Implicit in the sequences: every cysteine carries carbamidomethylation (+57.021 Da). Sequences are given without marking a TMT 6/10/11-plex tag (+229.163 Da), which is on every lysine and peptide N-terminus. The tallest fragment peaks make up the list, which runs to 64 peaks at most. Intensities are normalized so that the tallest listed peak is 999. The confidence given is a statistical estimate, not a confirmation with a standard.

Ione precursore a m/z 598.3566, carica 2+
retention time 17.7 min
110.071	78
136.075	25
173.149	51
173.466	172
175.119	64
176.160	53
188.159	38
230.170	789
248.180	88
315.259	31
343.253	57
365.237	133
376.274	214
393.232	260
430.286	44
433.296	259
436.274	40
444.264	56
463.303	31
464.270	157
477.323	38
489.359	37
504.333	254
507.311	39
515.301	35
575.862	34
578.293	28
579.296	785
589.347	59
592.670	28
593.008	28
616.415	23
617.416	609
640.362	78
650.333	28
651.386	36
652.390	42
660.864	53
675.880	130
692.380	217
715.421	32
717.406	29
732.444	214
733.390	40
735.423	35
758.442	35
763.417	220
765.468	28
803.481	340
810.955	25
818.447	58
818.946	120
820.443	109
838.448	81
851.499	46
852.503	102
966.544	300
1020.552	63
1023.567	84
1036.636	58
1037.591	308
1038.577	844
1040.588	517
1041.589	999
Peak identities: 376.27 y1 +K, 433.30 y2 +G, 504.33 y3 +A, 617.42 y4 +L, 732.44 y5 +D, 803.48 y6 +A, 393.23 b1 +Y, 464.27 b2 +A, 579.30 b3 +D, 692.38 b4 +L, 763.42 b5 +A, 820.44 b6 +G, 715.42 y5-NH3, 365.24 a1, 436.27 a2, 735.42 a5, 589.35 parent-H2O++, 136.08 Imm-Y, 230.17 intact tag
Candidates, best first:
1) YADLAGK [99%]
Molecular formula: C49[13C]8H92N10[15N]2O15; Calculated mass: 1194.7014 Da; Backbone bonds with an ion: 6 of 6; Precursor neutral mass: 1194.699 Da

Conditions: The origin of the sample is Thermochaetoides thermophila. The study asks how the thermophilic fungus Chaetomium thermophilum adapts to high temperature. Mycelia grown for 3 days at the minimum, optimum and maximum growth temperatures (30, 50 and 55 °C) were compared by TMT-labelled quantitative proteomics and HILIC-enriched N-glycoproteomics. Recorded for this sample: strain: CGMCC 3.17990; material: mycelium; medium: CCM medium; time: 3 days growth; temperature: 30, 50 and 55 °C mixed in one TMT set; fraction: 5. Protease: trypsin. Acquired on Q Exactive Plus with HCD.